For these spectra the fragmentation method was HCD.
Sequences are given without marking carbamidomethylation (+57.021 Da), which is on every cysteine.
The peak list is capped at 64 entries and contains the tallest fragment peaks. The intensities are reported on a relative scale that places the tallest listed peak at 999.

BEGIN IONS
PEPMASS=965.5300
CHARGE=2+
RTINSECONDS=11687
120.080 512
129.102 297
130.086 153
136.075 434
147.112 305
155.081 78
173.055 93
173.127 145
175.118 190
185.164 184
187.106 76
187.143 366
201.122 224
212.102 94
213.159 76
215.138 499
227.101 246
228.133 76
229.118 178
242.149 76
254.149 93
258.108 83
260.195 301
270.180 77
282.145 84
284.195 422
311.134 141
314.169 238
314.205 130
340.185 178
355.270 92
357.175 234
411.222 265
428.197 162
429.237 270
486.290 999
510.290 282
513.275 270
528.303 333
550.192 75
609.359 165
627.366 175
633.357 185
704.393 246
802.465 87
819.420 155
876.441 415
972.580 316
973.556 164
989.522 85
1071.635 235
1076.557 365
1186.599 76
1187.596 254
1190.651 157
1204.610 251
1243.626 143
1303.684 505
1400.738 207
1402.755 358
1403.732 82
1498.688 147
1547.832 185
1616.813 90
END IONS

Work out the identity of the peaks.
{"imm F": 120.080, "y1-H2O+": 129.102, "y1-NH3+": 130.086, "y1+": 147.112, "internal GD": 173.055, "internal SL-CO": 173.127, "internal LV-CO": 185.164, "a2+": 187.143, "internal SL": 201.122, "internal LV": 213.159, "b2+": 215.138, "internal PE": 227.101, "internal VQ": 228.133, "y2+": 260.195, "internal VDV": 314.169, "b3+": 314.205, "internal PEL": 340.185, "internal LGDA": 357.175, "b4-H2O+": 411.222, "y4+": 486.290, "b5-H2O+": 510.290, "b5+": 528.303, "b6-H2O+": 609.359, "b6+": 627.366, "y5+": 633.357, "y6+": 704.393, "y7+": 819.420, "y8+": 876.441, "y9+": 989.522, "y10+": 1076.557, "y11-H2O+": 1186.599, "y11-NH3+": 1187.596, "y11+": 1204.610, "y12+": 1303.684, "y13+": 1402.755}

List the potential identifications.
{"TLVDVVVQSLGDAFPELK": "confident, 99%"}

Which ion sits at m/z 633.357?
m/z 633.357 is assigned as y5+, that is, the last 5 residues (FPELK), charge 1+.

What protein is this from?
Alanine--tRNA ligase, cytoplasmic (AARS1, P49588), residues 348 to 365.

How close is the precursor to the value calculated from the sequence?
Theoretical m/z = 965.5302, thus error = -0.2 ppm.

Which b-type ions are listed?
b2, b3, b5 and b6.